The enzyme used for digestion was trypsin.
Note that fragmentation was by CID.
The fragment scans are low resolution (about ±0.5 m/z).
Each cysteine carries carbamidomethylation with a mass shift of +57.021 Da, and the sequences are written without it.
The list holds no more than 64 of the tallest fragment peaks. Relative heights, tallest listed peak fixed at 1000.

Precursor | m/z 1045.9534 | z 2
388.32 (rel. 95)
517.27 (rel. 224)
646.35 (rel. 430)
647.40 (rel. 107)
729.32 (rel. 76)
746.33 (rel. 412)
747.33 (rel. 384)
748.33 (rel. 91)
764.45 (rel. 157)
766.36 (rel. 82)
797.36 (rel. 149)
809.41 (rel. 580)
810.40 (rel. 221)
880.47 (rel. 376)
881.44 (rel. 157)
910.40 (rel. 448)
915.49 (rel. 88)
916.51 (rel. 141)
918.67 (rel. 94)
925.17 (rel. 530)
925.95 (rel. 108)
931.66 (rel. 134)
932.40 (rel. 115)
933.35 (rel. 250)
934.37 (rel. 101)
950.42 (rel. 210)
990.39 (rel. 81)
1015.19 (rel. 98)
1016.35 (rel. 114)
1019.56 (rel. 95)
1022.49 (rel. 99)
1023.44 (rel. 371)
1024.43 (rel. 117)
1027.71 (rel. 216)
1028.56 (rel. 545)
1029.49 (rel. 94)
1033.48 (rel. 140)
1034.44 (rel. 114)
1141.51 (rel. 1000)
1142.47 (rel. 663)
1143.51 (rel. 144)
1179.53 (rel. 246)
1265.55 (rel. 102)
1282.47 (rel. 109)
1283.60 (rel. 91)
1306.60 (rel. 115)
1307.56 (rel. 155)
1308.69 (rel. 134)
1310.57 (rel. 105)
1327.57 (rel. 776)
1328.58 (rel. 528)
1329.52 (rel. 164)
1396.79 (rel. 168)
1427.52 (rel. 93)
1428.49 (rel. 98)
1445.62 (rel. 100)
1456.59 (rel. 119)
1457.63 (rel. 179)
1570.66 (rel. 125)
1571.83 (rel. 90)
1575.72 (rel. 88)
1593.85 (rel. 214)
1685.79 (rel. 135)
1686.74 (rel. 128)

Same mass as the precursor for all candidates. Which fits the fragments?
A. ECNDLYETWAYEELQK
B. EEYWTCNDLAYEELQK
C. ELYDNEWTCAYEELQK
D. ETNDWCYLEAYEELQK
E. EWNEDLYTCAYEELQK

C, peptide ELYDNEWTCAYEELQK. Ion matches (b and y): 7 for A, 8 for B, 16 for C, 7 for D and 10 for E.

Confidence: 0.99
Annotated peaks: 388.32 y3, 517.27 y4, 646.35 y5, 647.40 y5 iso1, 729.32 y11^2, 746.33 b6-H2O, 764.45 b6, 809.41 y6, 810.40 y6 iso1, 880.47 y7, 881.44 y7 iso1, 925.17 y14^2, 932.40 b7-H2O, 933.35 b7-NH3, 934.37 b7-NH3 iso1, 950.42 b7, 1022.49 y8-H2O, 1023.44 y8-NH3 or a8, 1033.48 b8-H2O, 1141.51 y9, 1142.47 y9 iso1, 1265.55 b10-NH3, 1282.47 b10, 1283.60 b10 iso1, 1310.57 y10-NH3, 1327.57 y10, 1328.58 y10 iso1, 1427.52 b11-H2O, 1428.49 b11-NH3, 1445.62 b11, 1456.59 y11, 1570.66 y12, 1571.83 y12 iso1, 1685.79 y13, 1686.74 y13 iso1